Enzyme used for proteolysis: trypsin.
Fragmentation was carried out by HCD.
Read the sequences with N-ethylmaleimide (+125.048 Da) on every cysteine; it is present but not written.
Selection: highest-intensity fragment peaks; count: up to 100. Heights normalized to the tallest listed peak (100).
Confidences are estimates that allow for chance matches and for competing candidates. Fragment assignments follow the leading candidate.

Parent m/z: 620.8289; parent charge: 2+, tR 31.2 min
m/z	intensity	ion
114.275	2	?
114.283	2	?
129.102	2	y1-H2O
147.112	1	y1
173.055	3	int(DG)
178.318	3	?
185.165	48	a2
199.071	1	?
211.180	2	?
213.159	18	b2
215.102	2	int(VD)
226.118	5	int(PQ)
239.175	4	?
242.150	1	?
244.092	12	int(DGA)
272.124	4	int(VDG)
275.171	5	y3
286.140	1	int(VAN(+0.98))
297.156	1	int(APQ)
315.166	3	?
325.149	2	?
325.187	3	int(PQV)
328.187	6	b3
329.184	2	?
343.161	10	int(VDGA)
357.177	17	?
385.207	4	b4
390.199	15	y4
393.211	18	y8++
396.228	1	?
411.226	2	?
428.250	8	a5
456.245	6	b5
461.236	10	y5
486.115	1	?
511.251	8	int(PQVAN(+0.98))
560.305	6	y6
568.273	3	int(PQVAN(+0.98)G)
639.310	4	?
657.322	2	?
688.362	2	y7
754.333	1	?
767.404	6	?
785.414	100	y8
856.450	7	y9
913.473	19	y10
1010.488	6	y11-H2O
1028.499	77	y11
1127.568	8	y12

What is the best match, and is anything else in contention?
* IVDGAPQVAN(+0.98)GAK: 99%

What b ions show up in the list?
b2, b3, b4 and b5.

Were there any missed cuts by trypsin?
Zero.

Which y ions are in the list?
y1, y3, y4, y5, y6, y7, y8, y9, y10, y11 and y12.

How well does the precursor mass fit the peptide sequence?
m/z calculated: 620.8302. Resulting error: -2.1 ppm.